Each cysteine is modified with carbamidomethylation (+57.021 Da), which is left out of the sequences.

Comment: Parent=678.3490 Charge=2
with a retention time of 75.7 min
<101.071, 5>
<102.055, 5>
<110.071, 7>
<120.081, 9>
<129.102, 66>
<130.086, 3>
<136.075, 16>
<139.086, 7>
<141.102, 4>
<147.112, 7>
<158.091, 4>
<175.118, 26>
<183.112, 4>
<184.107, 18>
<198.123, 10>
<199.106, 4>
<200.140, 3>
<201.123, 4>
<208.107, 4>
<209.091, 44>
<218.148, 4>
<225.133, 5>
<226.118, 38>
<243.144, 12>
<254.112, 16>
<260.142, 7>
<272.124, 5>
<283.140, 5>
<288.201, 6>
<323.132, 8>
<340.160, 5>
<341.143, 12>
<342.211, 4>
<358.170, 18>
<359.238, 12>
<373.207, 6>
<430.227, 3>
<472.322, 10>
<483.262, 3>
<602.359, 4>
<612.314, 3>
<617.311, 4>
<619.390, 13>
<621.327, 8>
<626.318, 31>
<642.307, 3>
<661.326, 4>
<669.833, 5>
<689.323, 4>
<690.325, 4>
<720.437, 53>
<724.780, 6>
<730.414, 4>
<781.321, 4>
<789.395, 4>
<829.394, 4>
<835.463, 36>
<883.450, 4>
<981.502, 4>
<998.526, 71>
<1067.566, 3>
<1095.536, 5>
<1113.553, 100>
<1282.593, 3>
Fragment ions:
* 120.081 = Imm-F
* 136.075 = Imm-Y
* 158.091 = y1-NH3
* 175.118 = y1
* 225.133 = b2-H2O
* 226.118 = b2-NH3
* 243.144 = b2
* 288.201 = y2
* 340.160 = b3-H2O
* 341.143 = b3-NH3
* 342.211 = y3-NH3
* 358.170 = b3
* 359.238 = y3
* 472.322 = y4
* 602.359 = y5-NH3
* 619.390 = y5
* 621.327 = y10^2
* 669.833 = prec-NH3^2
* 720.437 = y6
* 835.463 = y7
* 981.502 = y8-NH3
* 998.526 = y8
* 1095.536 = y9-H2O
* 1113.553 = y9
Candidate: NKDYDTFIAIR
P(correct): 99%
Other possibilities: -
PTMs: none | Chemical formula: C61H94N16O19 | Intensity explained: 59% | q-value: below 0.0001 | Source protein: LMAN2 (MEDL_34638, A0A8S3SWR3) | Measured neutral mass: 1354.683 Da

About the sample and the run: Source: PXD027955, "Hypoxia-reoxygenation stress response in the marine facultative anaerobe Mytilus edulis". Taxonomy: Mytilus edulis. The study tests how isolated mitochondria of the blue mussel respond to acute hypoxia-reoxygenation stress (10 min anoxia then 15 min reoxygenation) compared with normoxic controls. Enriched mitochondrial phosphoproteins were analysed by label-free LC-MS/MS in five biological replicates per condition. The sample: material: digestive gland mitochondria; extract: phosphoprotein enrichment; treatment: hypoxia-reoxygenation (10 min anoxia, 15 min reoxygenation). The enzyme used for digestion was trypsin. Run on Q Exactive.